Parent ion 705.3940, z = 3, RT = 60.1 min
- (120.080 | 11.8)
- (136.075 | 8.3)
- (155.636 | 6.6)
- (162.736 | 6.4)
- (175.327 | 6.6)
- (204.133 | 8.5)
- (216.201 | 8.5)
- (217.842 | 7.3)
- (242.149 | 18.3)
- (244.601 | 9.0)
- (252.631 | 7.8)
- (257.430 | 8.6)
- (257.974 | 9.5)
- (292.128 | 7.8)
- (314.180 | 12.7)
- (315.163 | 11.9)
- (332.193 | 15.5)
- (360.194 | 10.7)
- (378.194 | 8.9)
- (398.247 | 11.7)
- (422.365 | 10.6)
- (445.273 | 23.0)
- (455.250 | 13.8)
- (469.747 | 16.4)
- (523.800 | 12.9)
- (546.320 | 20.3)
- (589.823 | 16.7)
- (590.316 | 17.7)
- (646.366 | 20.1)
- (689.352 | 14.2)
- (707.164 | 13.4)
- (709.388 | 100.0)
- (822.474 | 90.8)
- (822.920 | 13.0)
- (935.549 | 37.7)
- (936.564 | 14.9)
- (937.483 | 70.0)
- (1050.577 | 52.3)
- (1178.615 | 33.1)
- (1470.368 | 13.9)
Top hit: LQRYQTFLQLLYTLQGK with an M+1 precursor
Certainty: good, 90%
PTMs: none | Formula: C99H157N25O26 | Monoisotopic mass: 2112.1732 Da | Bonds covered: 11 of 16 | Species: Homo sapiens | Residues the ladder does not order: L1-Q2, Y4-F7, G16-K17
Annotated peaks: y2 (204.133), y3 (332.193), y4 (445.273), y5 (546.320), y6 (709.388), y7 (822.474), y8 (935.549), b2 (242.149), b3 (398.247), b7 (937.483), b8 (1050.577), b9 (1178.615), b9++ (589.823), b10++ (646.366), y3-H2O (314.180), y3-NH3 (315.163), y9-NH3++ (523.800), internal YQ (292.128), imm. F (120.080), imm. Y (136.075)

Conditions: The sample analysed here came from Homo sapiens. Protein digestion was performed with trypsin. Fragment ions were generated by HCD.